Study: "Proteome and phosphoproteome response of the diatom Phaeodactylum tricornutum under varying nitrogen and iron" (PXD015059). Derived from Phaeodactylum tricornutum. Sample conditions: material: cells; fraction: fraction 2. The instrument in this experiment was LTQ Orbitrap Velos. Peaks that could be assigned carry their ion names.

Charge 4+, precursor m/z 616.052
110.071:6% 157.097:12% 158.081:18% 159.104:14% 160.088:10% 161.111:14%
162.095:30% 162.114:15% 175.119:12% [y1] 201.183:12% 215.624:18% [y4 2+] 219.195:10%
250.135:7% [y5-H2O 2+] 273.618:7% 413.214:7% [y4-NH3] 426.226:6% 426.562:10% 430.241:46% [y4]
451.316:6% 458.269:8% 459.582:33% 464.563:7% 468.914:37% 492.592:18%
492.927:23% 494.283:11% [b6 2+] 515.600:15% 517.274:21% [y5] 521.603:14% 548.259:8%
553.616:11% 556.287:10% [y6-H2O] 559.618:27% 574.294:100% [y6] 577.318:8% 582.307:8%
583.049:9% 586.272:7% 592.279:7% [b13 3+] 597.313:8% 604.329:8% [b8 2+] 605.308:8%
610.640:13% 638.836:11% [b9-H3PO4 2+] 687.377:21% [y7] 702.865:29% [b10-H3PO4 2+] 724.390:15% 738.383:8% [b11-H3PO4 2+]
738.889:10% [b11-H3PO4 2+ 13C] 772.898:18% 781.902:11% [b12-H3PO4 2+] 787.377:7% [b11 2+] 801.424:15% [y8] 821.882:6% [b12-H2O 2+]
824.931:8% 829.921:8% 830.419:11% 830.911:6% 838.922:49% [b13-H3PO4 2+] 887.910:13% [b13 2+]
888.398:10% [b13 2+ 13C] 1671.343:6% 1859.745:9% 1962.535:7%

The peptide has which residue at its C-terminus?
It is arginine (R).

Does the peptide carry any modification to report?
Yes, it bears an iTRAQ 8-plex tag on the N-terminus and phosphorylation on S9.

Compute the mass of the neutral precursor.
2460.179 Da, where the mass equals 4 times (m/z − 1.00728).

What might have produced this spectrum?
1. (itraq8)-RPSRADGYS(ph)QASNLGSPSAR (confidence 98%)

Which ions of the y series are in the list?
y1, y4, y5, y6, y7 and y8.

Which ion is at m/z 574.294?
The identity of the m/z 574.294 peak is y6: the last 6 residues (GSPSAR), charge 1+.